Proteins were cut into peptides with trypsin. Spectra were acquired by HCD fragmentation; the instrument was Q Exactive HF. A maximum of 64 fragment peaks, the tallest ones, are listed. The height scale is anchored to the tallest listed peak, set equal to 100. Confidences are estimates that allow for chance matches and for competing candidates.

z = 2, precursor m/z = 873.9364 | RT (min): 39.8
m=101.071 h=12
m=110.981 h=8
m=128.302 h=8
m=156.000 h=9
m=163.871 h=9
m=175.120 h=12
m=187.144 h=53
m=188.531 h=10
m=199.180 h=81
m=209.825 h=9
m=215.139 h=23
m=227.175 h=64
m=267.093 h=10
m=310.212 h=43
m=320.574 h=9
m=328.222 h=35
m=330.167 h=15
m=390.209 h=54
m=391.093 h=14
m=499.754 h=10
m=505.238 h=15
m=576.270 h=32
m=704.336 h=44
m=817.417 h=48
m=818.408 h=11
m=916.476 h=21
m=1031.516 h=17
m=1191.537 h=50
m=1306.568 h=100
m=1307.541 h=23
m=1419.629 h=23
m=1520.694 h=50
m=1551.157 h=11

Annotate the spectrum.
101.071 = imm Q, 175.120 = y1, 187.144 = internal IT-28, 199.180 = a2, 215.139 = internal IT, 227.175 = b2, 310.212 = b3-18, 328.222 = b3, 330.167 = internal TID, 390.209 = y4, 391.093 = internal DC[+57.0215]D, 505.238 = y5, 576.270 = y6, 704.336 = y7, 817.417 = y8, 916.476 = y9, 1031.516 = y10, 1191.537 = y11, 1306.568 = y12, 1419.629 = y13, 1520.694 = y14

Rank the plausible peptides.
LITIDC[+57.0215]DVIQADGGTR (prob. 0.99)

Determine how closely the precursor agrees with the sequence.
Calculation gives m/z 873.9382, hence an error of -2.0 ppm.

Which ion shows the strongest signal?
m/z 1306.568 = y12; the last 12 residues (DCDVIQADGGTR), charge 1+.

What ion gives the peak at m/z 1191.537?
The ion at m/z 1191.537 is y11, corresponding to the last 11 residues (CDVIQADGGTR), charge 1+.

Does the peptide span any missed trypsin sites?
No, none.